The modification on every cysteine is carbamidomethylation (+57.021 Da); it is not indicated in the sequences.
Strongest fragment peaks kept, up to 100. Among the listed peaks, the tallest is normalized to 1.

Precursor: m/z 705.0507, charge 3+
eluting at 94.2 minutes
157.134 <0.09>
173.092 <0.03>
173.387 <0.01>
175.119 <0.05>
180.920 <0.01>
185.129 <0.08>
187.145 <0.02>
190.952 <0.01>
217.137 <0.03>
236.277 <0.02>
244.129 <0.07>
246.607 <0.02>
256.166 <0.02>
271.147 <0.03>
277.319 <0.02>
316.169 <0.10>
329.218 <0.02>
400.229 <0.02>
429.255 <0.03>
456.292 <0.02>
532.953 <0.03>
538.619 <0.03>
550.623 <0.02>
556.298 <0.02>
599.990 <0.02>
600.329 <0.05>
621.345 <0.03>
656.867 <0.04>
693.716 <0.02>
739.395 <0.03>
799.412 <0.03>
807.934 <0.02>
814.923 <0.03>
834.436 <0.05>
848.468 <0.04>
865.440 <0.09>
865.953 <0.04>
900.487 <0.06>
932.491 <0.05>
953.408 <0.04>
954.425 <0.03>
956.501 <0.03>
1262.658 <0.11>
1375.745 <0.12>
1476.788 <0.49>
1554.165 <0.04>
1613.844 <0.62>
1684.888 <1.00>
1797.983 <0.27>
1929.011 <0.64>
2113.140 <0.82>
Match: AIMIAHTLGNAFNLSEVRR (confidence 0.90)
Modified residues: none
Chemical formula: C92H153N29O26S
Mass error: +1.9 ppm
Bond coverage: 8 of 18
Peak identities: {"157.13": "a2", "175.12": "y1", "185.13": "b2", "316.17": "b3", "429.26": "b4", "834.44": "y15-NH3^2+", "956.50": "y17-NH3^2+", "1262.66": "y11", "1375.75": "y12", "1476.79": "y13", "1613.84": "y14", "1684.89": "y15", "1797.98": "y16", "1929.01": "y17", "2113.14": "prec"}

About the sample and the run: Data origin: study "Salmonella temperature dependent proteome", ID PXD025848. Organism: Salmonella enterica subsp. enterica serovar Typhimurium str. 14028S. Proteolytic enzyme: trypsin. What were the spectra measured on? Q Exactive.